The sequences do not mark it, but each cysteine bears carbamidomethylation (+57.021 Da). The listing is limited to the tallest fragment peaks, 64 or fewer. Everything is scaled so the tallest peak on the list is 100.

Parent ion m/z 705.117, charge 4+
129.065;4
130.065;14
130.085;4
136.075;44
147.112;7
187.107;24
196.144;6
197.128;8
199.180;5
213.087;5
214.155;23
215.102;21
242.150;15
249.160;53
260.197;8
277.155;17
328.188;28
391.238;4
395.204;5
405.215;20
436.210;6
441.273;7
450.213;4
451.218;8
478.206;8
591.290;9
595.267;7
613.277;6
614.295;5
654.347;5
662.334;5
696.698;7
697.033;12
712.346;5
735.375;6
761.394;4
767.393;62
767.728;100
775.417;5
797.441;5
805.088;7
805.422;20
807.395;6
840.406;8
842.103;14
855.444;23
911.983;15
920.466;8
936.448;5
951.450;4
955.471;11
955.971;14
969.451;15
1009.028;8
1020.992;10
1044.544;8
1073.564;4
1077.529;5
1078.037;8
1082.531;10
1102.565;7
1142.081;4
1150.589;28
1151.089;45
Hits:
#1 YLQIPDAGHLGFFERPEAVNTAMLK (good)
Modified residues: none
Chemical formula: C129H197N33O36S
Intensity explained: 56%
Backbone bonds with an ion: 11 of 24
From protein: Putative non-heme bromoperoxidase BpoC (bpoC, P9WNH1)
Position in protein: 231-255
Species: Mycobacterium tuberculosis
Precursor neutral mass: 2816.439 Da
Peak assignments: 130.09 is y1-NH3; 136.08 is imm Y; 147.11 is y1; 249.16 is a2; 260.20 is y2; 277.16 is b2; 391.24 is y3; 405.22 is b3; 478.21 is int(PDAGH); 591.29 is int(PDAGHL); 696.70 is y19³⁺; 697.03 is y19³⁺+i; 767.39 is y21³⁺; 767.73 is y21³⁺+i; 805.09 is y22³⁺; 855.44 is y15²⁺; 911.98 is y16²⁺; 1009.03 is y18²⁺; 1044.54 is y19²⁺; 1073.56 is y10; 1142.08 is y21-NH3²⁺; 1150.59 is y21²⁺; 1151.09 is y21²⁺+i

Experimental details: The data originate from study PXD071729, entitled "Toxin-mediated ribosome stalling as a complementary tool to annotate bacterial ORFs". Derived from Mycobacterium tuberculosis H37Rv. Proteins were digested with trypsin. Acquisition instrument: Orbitrap Eclipse.